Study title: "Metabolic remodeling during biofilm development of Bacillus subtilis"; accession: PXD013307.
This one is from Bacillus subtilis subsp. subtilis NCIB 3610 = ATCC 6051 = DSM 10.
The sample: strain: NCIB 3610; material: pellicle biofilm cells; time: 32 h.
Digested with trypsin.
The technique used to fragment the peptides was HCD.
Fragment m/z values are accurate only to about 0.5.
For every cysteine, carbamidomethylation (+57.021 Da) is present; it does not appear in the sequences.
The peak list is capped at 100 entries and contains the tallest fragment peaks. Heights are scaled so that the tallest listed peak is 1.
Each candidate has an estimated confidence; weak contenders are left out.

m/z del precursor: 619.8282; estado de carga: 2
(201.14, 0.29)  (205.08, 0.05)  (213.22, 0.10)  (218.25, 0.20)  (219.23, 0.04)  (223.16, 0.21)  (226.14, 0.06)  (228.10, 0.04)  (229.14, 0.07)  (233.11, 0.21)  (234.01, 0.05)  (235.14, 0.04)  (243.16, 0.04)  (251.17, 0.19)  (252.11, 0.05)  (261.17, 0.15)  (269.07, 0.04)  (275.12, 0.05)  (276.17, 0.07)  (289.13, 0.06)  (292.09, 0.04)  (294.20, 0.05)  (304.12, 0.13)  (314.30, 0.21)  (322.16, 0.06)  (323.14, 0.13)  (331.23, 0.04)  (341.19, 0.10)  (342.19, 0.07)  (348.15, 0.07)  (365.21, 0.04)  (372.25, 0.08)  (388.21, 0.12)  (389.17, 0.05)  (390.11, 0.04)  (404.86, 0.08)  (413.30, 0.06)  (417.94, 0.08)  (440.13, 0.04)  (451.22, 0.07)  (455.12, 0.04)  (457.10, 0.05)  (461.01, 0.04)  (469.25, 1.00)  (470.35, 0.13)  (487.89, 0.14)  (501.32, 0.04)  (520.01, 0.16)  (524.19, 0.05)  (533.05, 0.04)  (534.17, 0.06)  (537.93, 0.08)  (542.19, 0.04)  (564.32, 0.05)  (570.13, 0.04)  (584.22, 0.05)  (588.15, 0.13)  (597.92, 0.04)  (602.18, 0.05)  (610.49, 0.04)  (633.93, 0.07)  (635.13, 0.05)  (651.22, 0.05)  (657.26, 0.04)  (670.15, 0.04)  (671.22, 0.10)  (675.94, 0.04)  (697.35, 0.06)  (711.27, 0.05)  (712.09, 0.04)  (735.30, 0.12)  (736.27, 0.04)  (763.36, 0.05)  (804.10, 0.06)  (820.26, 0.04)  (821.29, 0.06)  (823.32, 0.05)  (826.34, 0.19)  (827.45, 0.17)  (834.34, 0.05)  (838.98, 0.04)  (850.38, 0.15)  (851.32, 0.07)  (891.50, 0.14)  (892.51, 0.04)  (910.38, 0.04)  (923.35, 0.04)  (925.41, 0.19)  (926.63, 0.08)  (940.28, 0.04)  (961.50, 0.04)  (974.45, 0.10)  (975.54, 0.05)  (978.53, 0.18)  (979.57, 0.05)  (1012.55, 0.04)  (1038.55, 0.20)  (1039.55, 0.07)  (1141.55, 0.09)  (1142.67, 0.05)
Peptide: SIM(ox)GVM(ox)SLGIAK
Reliability: high, 99%
Elemental formula: C52H95N13O17S2
Error: +0.7 ppm
Share of listed intensity explained: 20%
Bond coverage: 8 of 11
Organism: Bacillus subtilis
Neutral mass: 1237.642 Da
Stretches of unproven order: S1-I2, G4-V5, A11-K12
Peak assignments:
201.14: b_2
218.25: y_2
314.30: y_3-NH3
331.23: y_3
348.15: b_3
388.21: y_4
501.32: y_5
520.01: y_10^2
651.22: b_6
735.30: y_7
736.27: y_7 iso1
891.50: y_9
892.51: y_9 iso1
1038.55: y_10
1039.55: y_10 iso1